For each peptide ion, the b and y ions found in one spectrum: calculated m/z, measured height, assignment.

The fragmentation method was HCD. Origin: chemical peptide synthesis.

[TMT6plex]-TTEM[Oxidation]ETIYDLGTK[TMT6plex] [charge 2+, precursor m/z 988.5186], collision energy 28
331.218 29 b1
376.276 34 y1
432.266 13 b2
477.323 14 y2
534.345 37 y3
561.308 32 b3
647.429 100 y4
708.344 6 b4
762.456 17 y5
837.386 10 b5
925.519 33 y6
938.434 9 b6
1038.603 11 y7
1051.518 11 b7
1139.651 11 y8
1214.581 8 b8
1268.694 8 y9
1329.608 17 b9

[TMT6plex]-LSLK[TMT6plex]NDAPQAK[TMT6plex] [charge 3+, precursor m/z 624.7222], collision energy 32
336.716 8 y4^2
343.254 6 b1
376.276 8 y1
430.286 2 b2
447.313 8 y2
450.818 3 b4^2
507.839 5 b5^2
543.370 1 b3
565.353 100 b6^2
575.371 3 y3
600.871 26 b7^2
665.398 5 y8^2
672.424 27 y4
713.427 6 b9^2
721.940 3 y9^2
743.461 36 y5
748.945 6 b10^2
765.456 12 y10^2
1129.698 5 b6
1200.735 3 b7

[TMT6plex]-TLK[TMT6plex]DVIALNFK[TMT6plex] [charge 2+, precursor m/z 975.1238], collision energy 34
331.218 24 b1
376.276 67 y1
444.302 21 b2
508.331 3 b5^2
523.344 52 y2
564.873 9 b6^2
600.392 21 b7^2
637.387 58 y3
656.934 9 b8^2
713.955 24 b9^2
750.471 39 y4
753.476 12 y9^2
787.490 15 b10^2
801.560 27 b3
810.018 30 y10^2
821.508 58 y5
916.587 100 b4
934.592 30 y6
1015.655 33 b5
1033.661 48 y7
1128.739 42 b6
1148.688 21 y8
1199.776 27 b7
1312.860 21 b8
1426.903 12 b9
1505.946 6 y9
1573.972 6 b10